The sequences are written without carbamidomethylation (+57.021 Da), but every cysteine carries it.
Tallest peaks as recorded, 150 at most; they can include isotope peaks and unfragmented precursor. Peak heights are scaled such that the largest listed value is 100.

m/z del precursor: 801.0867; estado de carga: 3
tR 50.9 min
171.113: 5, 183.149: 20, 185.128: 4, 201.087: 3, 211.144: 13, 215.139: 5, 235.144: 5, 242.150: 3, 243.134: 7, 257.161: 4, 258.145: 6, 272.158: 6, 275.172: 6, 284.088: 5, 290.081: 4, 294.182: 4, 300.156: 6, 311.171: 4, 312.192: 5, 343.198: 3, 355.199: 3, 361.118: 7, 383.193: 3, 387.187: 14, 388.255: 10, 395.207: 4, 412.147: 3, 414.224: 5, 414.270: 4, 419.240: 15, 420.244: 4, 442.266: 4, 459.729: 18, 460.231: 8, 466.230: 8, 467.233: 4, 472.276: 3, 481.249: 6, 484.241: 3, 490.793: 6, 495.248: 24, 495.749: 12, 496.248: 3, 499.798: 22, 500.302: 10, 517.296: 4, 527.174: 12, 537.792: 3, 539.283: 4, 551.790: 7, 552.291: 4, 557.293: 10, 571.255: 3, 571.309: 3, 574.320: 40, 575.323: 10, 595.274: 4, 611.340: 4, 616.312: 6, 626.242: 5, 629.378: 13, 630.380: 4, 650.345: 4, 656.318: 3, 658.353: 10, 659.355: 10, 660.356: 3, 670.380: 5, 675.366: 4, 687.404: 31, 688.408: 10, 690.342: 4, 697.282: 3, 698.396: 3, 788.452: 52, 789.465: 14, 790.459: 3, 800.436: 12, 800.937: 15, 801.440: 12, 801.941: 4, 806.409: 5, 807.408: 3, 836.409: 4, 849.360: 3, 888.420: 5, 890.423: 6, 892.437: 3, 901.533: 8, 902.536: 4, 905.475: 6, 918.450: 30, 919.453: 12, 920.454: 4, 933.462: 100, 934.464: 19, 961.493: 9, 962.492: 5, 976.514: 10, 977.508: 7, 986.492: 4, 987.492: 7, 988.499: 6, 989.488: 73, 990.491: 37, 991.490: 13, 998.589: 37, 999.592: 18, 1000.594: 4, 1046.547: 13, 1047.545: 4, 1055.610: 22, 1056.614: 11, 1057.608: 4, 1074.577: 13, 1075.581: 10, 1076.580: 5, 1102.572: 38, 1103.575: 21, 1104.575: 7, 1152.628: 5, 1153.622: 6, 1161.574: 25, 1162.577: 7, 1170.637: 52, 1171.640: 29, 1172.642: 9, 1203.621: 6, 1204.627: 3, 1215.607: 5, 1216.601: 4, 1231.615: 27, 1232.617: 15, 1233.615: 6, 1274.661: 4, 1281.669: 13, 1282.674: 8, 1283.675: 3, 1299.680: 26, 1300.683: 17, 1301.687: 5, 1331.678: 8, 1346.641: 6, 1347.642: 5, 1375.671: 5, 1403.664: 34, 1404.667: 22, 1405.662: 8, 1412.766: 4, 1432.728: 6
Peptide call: VYRPICEALEN[Deamidated]GPLTLGELQK
Certainty: 0.99
Next best: -
Mods: deamidation on N11
Chemical formula: C106H173N27O34S
Explained intensity: 72%
Protein's organism: Synechocystis sp.
Order taken from the database: V1-R3, P4-I5, Q20-K21
Labelled peaks: 171.113 [LG internal] | 183.149 [PI-CO internal] | 185.128 [AL internal] | 201.087 [EA internal] | 211.144 [PI internal] | 215.139 [LT internal] | 235.144 [a2] | 242.150 [LQ internal] | 243.134 [LE internal] | 257.161 [y2-H2O] | 258.145 [y2-NH3] | 272.158 [TLG internal] | 275.172 [y2] | 290.081 [CE internal] | 294.182 [PLT-H2O internal] | 300.156 [LGE internal] | 312.192 [PLT internal] | 361.118 [CEA internal] | 383.193 [N[Deamidated]GPL internal] | 388.255 [y3] | 395.207 [b6++] | 419.240 [b3] | 420.244 [b3 isotope] | 442.266 [y8-H2O++] | 459.729 [b7++] | 460.231 [b7++ isotope] | 490.793 [y9-H2O++] | 495.248 [b8++] | 495.749 [b8++ isotope] | 496.248 [b8++ 2nd isotope] | 499.798 [y9++] | 500.302 [y9++ isotope] | 517.296 [y4] | 551.790 [b9++] | 552.291 [b9++ isotope] | 557.293 [y5-NH3] | 571.255 [PICEA internal] | 574.320 [y5] | 575.323 [y5 isotope] | 611.340 [PLTLGE internal] | 616.312 [b10++] | 629.378 [b5] | 630.380 [b5 isotope] | 650.345 [y12++] | 670.380 [y6-NH3] | 687.404 [y6] | 688.408 [y6 isotope] | 788.452 [y7] | 901.533 [y8] | 902.536 [y8 isotope] | 918.450 [b7] | 919.453 [b7 isotope] | 920.454 [b7 2nd isotope] | 961.493 [a8] | 962.492 [a8 isotope] | 989.488 [b8] | 990.491 [b8 isotope] | 991.490 [b8 2nd isotope] | 998.589 [y9] | 999.592 [y9 isotope] | 1000.594 [y9 2nd isotope] | 1055.610 [y10] | 1056.614 [y10 isotope] | 1057.608 [y10 2nd isotope] | 1074.577 [a9] | 1075.581 [a9 isotope] | 1076.580 [a9 2nd isotope] | 1102.572 [b9] | 1103.575 [b9 isotope] | 1104.575 [b9 2nd isotope] | 1152.628 [y11-H2O] | 1153.622 [y11-H2O isotope] | 1170.637 [y11] | 1171.640 [y11 isotope] | 1172.642 [y11 2nd isotope] | 1203.621 [a10] | 1204.627 [a10 isotope] | 1231.615 [b10] | 1232.617 [b10 isotope] | 1233.615 [b10 2nd isotope] | 1281.669 [y12-H2O] | 1282.674 [y12-H2O isotope] | 1283.675 [y12-H2O 2nd isotope] | 1299.680 [y12] | 1300.683 [y12 isotope] | 1301.687 [y12 2nd isotope] | 1346.641 [b11] | 1347.642 [b11 isotope] | 1375.671 [a12] | 1403.664 [b12] | 1404.667 [b12 isotope] | 1405.662 [b12 2nd isotope] | 1412.766 [y13]

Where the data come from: The sample comes from Synechocystis sp. PCC 6803 substr. GT-I. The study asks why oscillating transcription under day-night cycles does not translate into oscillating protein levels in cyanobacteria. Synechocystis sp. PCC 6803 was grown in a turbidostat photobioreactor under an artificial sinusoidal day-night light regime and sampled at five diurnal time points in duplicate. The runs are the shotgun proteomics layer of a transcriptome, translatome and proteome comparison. Conditions of this sample: strain: PCC 6803 substrain GT-I; material: cells; medium: BG-11; setting: turbidostat photobioreactor, artificial day-night light regime, 7% CO2. Digest: trypsin. Fragmentation by HCD; spectra measured on Q Exactive HF.